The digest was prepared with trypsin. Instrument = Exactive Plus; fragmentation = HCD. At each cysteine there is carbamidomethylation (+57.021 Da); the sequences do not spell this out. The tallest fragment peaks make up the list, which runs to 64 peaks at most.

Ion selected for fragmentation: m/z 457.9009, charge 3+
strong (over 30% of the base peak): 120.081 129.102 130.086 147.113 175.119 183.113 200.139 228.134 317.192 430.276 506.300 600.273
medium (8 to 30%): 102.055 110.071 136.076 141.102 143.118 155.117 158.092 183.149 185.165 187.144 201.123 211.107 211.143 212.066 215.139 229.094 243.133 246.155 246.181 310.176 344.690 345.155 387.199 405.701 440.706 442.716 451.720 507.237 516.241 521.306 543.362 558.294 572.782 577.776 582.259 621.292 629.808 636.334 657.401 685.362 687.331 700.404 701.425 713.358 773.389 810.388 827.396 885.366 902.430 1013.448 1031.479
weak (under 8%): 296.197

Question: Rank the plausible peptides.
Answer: LNIEEHDFQVK
How sure: near certain
Other possibilities: none

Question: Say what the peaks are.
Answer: 200.139 a2, 129.102 y1-H2O, 147.113 y1, 228.134 b2, 120.081 F immonium, 130.086 y1-NH3, 110.071 H immonium, 387.199 y6^2, 507.237 y8-H2O^2, 621.292 y10-NH3^2, 636.334 y5, 215.139 internal IE-CO, 1031.479 y8, 211.107 b2-NH3, 521.306 y4, 246.181 y2, 572.782 y9^2, 442.716 y7-H2O^2, 773.389 y6, 902.430 y7, 102.055 E immonium, 516.241 y8^2, 243.133 internal IE, 1013.448 y8-H2O, 629.808 y10^2, 451.720 y7^2

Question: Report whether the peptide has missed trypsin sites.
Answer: No missed cleavages.

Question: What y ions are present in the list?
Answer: y1, y2, y4, y5, y6, y7, y8, y9 and y10.

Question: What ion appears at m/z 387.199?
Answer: m/z 387.199 is labelled y6^2, which refers to the last 6 residues (HDFQVK), charge 2+.

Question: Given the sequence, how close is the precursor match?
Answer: The deviation from the calculated m/z of 457.9016 is -1.6 ppm.